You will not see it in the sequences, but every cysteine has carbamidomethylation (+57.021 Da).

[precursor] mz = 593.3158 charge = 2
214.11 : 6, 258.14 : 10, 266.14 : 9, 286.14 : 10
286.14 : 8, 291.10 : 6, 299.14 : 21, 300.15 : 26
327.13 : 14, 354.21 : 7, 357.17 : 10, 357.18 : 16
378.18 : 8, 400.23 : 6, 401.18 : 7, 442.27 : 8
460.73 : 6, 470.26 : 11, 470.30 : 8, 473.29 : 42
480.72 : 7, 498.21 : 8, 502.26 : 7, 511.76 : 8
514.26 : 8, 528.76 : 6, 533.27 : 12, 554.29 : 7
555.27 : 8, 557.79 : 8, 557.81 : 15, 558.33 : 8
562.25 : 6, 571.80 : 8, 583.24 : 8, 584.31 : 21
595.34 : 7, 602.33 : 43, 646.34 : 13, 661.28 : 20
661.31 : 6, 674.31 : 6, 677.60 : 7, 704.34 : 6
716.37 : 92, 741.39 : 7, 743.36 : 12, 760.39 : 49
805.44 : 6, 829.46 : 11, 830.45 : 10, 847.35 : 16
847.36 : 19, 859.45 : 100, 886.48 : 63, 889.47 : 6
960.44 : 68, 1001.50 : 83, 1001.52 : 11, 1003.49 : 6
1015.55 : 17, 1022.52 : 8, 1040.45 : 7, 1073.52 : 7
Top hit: ALDGLNEGIQR (prob. 0.99)
Calculated monoisotopic mass: 1184.6149 Da
Matched intensity: 37%
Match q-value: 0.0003
From protein: Chromosome partition protein Smc (NEF87_002888, A0ABY6HSX0)
Protein positions: 834-844
Species: Candidatus Lokiarchaeum
Precursor neutral mass: 1184.617 Da
Residues the ladder does not order: G8-R11
Fragment ions: 357.18 = b4; 442.27 = a5; 470.26 = b5; 473.29 = y4; 557.79 = y10 2+; 584.31 = b6; 602.33 = y5; 716.37 = y6; 829.46 = y7; 886.48 = y8; 1001.50 = y9

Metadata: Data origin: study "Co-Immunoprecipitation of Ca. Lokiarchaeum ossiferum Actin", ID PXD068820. Sample source (organism): Candidatus Lokiarchaeum ossiferum. Sample details: material: formaldehyde-crosslinked cell lysate; treatment: anti-Lokiactin antibody pull-down; extract: immunoprecipitation, on-bead digest. Digestion protease: trypsin. Acquisition instrument: timsTOF HT.